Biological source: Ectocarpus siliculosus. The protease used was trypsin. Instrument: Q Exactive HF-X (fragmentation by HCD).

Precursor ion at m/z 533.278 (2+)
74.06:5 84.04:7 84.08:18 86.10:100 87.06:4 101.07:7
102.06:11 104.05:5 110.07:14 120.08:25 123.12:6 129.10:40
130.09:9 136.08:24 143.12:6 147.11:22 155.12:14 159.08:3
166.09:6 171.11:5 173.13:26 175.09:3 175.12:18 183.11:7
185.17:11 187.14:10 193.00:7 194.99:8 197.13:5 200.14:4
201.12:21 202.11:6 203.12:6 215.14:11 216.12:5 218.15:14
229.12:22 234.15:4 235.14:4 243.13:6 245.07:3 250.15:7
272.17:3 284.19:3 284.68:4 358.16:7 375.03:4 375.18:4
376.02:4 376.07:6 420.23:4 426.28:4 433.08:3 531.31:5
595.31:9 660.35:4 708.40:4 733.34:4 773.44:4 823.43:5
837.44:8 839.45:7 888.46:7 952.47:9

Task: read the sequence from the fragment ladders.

Precursor m/z 533.278 at 2+ works out to 1064.541 Da neutral mass.

The y ions, taken from the C-terminus, build up from water plus a proton (19.018):
y1 147.11: +128.09 = K
y2 234.15: +87.04 = S
y 595.31: +361.16 = an unresolved gap
y 708.40: +113.09 = L/I
y 837.44: +129.04 = E
y 952.47: +115.03 = D
Delta (MH+ - last y): 113.08 = L/I

b ladder (N-terminus first), start = proton (1.007):
b2 229.12: +228.11 = maybe D + L/I, or E + V, or M + P; order not shown
b3 358.16: +129.04 = E

These singly charged ions give only part of the sequence: LDEL[361.16]SK. L = Leu or Ile.

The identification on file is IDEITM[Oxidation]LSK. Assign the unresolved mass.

The gap of 361.16 is TM[Oxidation]L, calculated 361.167.
Whole peptide: calculated 1064.542 Da, measured 1064.541.

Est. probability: 0.99
Peak assignments: 74.06 = imm. T; 84.04 = imm. E-H2O; 84.08 = imm. K-NH3; 86.10 = imm. L/I; 102.06 = imm. E; 104.05 = imm. M; 129.10 = y1-H2O; 130.09 = y1-NH3; 147.11 = y1; 201.12 = a2; 229.12 = b2; 234.15 = y2; 358.16 = b3; 531.31 = y5-CH4SO; 595.31 = y5; 708.40 = y6; 773.44 = y7-CH4SO; 837.44 = y7; 888.46 = y8-CH4SO; 952.47 = y8